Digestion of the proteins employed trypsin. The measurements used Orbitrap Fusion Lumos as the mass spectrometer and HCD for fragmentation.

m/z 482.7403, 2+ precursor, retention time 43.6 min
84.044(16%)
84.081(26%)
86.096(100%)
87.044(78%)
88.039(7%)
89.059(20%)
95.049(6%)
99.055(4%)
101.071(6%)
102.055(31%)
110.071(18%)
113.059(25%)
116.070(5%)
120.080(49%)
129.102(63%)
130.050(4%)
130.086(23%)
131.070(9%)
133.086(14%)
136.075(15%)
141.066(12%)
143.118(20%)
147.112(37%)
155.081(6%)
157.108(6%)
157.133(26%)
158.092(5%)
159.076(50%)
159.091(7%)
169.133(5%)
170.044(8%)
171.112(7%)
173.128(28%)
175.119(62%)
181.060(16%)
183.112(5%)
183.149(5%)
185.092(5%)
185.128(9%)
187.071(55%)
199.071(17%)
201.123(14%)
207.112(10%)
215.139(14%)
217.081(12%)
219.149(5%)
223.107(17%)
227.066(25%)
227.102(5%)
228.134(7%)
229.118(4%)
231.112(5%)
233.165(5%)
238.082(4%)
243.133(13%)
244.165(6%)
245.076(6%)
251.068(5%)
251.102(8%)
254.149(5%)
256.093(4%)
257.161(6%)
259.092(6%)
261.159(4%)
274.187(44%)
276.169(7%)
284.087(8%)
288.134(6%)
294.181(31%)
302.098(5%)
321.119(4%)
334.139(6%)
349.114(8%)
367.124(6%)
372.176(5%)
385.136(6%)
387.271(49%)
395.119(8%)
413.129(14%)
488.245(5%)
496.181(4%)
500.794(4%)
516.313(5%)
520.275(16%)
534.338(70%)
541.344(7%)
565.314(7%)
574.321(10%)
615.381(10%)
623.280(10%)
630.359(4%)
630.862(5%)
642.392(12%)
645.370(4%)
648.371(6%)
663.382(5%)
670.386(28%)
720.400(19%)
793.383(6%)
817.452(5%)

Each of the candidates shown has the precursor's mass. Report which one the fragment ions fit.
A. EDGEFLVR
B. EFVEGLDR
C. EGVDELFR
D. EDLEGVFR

A, EDGEFLVR. Matched b and y ions stand at 8 for A, 1 for B, 2 for C and 3 for D.

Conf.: secure, 99%
Peak assignments:
84.044	imm. E-18
86.096	imm. L/I
88.039	imm. D
102.055	a1
120.080	imm. F
157.108	y1-18
158.092	y1-17
175.119	y1
217.081	a2
227.066	b2-18
245.076	b2
257.161	y2-17
274.187	y2
284.087	b3-18
302.098	b3
334.139	internal GEF
387.271	y3
413.129	b4-18
534.338	y4
645.370	y5-18
663.382	y5
720.400	y6